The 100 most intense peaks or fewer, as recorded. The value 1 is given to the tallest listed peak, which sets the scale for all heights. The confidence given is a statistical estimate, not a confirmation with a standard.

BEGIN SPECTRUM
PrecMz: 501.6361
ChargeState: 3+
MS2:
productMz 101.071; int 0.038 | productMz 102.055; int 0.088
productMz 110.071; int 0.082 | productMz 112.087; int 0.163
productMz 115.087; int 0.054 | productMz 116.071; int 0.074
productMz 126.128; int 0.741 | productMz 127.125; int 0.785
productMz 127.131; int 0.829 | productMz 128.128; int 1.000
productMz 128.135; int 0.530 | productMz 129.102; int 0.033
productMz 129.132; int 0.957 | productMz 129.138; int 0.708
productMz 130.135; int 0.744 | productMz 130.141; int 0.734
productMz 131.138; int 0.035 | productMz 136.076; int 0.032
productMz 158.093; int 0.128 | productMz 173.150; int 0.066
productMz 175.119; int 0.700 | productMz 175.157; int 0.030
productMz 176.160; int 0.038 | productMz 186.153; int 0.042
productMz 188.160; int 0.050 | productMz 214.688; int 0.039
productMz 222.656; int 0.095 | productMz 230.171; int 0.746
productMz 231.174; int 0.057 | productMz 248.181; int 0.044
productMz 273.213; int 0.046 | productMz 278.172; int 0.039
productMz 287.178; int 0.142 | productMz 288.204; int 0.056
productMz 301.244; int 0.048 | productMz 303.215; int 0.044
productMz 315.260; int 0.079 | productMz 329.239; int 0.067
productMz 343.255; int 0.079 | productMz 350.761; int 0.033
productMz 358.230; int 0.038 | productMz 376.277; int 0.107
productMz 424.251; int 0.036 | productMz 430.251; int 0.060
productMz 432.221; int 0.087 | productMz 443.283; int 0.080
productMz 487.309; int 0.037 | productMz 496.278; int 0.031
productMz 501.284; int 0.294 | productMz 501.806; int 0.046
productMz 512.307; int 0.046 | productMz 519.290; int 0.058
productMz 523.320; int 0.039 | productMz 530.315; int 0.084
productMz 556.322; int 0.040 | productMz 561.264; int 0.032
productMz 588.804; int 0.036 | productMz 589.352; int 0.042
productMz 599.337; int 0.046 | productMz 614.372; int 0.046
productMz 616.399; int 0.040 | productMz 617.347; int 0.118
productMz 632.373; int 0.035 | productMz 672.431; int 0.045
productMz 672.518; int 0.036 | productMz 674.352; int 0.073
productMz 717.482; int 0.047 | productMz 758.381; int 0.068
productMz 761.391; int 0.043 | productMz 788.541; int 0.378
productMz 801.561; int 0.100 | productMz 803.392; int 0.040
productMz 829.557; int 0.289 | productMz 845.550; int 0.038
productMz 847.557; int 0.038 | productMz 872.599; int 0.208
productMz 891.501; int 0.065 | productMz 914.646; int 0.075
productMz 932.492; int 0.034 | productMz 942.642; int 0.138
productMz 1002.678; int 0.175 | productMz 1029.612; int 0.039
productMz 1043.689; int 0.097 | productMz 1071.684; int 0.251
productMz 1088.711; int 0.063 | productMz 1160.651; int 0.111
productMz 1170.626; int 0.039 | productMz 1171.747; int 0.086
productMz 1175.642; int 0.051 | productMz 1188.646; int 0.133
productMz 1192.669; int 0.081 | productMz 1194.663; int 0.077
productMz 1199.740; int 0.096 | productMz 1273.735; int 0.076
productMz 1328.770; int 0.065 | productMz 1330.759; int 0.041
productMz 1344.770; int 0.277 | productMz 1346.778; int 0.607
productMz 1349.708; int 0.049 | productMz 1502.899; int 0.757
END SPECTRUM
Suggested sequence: [TMT6plex]-IK[TMT6plex]ELEQER, 0.99
Modified residues: a TMT 6/10/11-plex tag on the N-terminus and a TMT 6/10/11-plex tag on K2
Formula: C60[13C]8H117N15[15N]2O20
Monoisotopic mass: 1501.8870 Da
Mass error: -0.3 ppm
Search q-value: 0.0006
Protein: Survival of motor neuron-related-splicing factor 30 (SMNDC1, O75940)
Organism: Homo sapiens
Measured neutral mass: 1501.886 Da
Order taken from the database: none
Assigned peaks: 128.128 (reporter) | 129.132 (reporter) | 127.131 (reporter) | 127.125 (reporter) | 1502.899 (parent+) | 230.171 (tag ion) | 130.135 (reporter) | 126.128 (reporter) | 130.141 (reporter) | 129.138 (reporter) | 175.119 (y1+) | 128.135 (reporter) | 829.557 (b3+) | 1071.684 (b5+) | 112.087 (Imm-R-NH3) | 942.642 (b4+) | 158.093 (y1-NH3+) | 1160.651 (y7+) | 801.561 (a3+) | 1043.689 (a5+) | 1199.740 (b6+) | 102.055 (Imm-E) | 432.221 (y3+) | 1171.747 (a6+) | 315.260 (a1+) | 343.255 (b1+) | 914.646 (a4+) | 674.352 (y5+) | 231.174 (tag ion isotope) | 803.392 (y6+) | 101.071 (Imm-Q) | 672.518 (a2+) | 131.138 (reporter) | 350.761 (b2++) | 561.264 (y4+)

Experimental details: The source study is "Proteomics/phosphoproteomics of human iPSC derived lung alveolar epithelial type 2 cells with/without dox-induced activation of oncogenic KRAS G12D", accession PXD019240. The analysed material came from Homo sapiens. enzyme=trypsin. Instrument | Q Exactive HF-X. Fragments with a clear isotope pattern were recalculated as singly charged ions.